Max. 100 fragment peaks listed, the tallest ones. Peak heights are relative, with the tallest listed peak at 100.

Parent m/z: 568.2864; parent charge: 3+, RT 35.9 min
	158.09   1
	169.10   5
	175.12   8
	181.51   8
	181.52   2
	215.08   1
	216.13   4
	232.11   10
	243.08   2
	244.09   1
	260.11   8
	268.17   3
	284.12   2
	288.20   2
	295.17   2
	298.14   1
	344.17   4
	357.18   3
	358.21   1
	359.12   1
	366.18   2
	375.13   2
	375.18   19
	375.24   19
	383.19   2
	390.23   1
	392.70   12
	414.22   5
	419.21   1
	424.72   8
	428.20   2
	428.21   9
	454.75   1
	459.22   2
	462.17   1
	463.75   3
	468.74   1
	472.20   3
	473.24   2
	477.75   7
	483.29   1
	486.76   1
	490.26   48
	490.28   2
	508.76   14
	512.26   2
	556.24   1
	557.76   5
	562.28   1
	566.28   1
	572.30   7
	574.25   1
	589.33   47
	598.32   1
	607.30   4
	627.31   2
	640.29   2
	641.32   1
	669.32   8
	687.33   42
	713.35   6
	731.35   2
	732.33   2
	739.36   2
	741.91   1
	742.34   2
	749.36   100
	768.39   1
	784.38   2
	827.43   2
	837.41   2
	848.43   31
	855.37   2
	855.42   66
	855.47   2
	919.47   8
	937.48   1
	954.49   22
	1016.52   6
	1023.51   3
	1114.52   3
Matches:
  SKGGELDPAVC(+57.02)VDSLR, secure, 99%
Chemical formula: C70H119N21O26S
Calculated mass: 1701.8356 Da
Precursor error: +1.0 ppm
Protein: Flagellar associated protein (CHLRE_14g614850v5, A0A2K3CXH6)
Organism: Chlamydomonas reinhardtii
Precursor neutral mass: 1701.837 Da
Fragment annotation: y1-NH3+ = 158.09, internal PA = 169.10, y1+ = 175.12, b2+ = 216.13, internal VC(+57.02)-CO = 232.11, internal GGE = 244.09, internal VC(+57.02) = 260.11, internal PAV = 268.17, internal DPA = 284.12, y2+ = 288.20, y5++ = 295.17, b7++ = 344.17, internal GGEL = 357.18, y3-NH3+ = 358.21, y6-H2O++ = 366.18, internal C(+57.02)VD = 375.13, y6++ = 375.18, y3+ = 375.24, internal DPAV = 383.19, b8++ = 392.70, b9-H2O++ = 419.21, y7++ = 424.72, internal PAVC(+57.02) = 428.20, b9++ = 428.21, b5+ = 459.22, internal C(+57.02)VDS = 462.17, b10-H2O++ = 468.74, y4-NH3+ = 473.24, b10++ = 477.75, y4+ = 490.26, y9++ = 508.76, b11++ = 557.76, prec-H2O+++ = 562.28, y10++ = 566.28, b6+ = 572.30, y5+ = 589.33, b12++ = 607.30, b7-H2O+ = 669.32, b7+ = 687.33, y6-H2O+ = 731.35, y6-NH3+ = 732.33, y6+ = 749.36, b8+ = 784.38, a9+ = 827.43, b9-H2O+ = 837.41, y7+ = 848.43, b9+ = 855.42, y8+ = 919.47, b10+ = 954.49, y9+ = 1016.52, b11+ = 1114.52

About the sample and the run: The sample comes from Chlamydomonas reinhardtii. Recorded for this sample: strain: CC-4422 (dhc1b-3, mt+); genotype: dhc1b-3 temperature-sensitive dynein-2 heavy chain mutant; material: cilia; treatment: 34 °C for 10 hours, in situ DSSO cross-linking; medium: Tris-acetate-phosphate (TAP); extract: DSSO cross-linked peptides, size exclusion chromatography fraction; fraction: SEC C4. The proteins were cleaved with trypsin. Run on Orbitrap Eclipse.